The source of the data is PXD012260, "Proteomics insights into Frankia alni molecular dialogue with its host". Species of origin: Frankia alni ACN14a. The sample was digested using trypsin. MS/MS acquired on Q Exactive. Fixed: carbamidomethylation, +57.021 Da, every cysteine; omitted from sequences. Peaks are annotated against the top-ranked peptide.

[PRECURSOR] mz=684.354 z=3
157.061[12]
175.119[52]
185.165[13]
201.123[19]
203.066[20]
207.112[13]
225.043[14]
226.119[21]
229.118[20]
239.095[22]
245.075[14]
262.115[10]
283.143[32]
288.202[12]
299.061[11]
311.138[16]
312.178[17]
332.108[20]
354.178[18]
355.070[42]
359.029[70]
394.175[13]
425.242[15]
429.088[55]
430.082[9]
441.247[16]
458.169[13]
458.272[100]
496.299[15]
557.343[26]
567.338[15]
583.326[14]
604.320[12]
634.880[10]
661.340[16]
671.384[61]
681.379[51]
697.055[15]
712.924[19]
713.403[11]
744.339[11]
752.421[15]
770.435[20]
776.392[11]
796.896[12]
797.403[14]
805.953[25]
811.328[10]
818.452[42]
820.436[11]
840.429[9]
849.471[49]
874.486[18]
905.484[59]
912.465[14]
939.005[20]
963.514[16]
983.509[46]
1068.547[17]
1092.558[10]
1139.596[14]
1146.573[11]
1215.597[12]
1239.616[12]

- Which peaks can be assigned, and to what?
  175.119 y(1) +R; 458.272 y(4) +PSV; 557.343 y(5) +V; 671.384 y(6) +N; 818.452 y(7) +F; 905.484 y(8) +S; 1068.547 y(9) +Y; 1139.596 y(10) +A; 604.320 b(6); 661.340 b(7) +G; 912.465 b(10) +PPG; 983.509 b(11) +A; 1146.573 b(12) +Y; 797.403 b(16)²⁺; 441.247 y(4)-NH3; 1215.597 b(13)-H2O; 226.119 internal-AGP; 283.143 internal-GQP

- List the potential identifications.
  LGQPHAGPPGAYSFNVPSVR (99%)
Probable second peptide in the scan: YFM(+15.99)PQQFENPANAAIHR/3 at m/z 683.99, with 311.138 b(2); 312.178 y(2); 496.299 y(4); 567.338 y(5); 681.379 y(6); 752.421 y(7); 849.471 y(8); 963.514 y(9); 1092.558 y(10); 1239.616 y(11)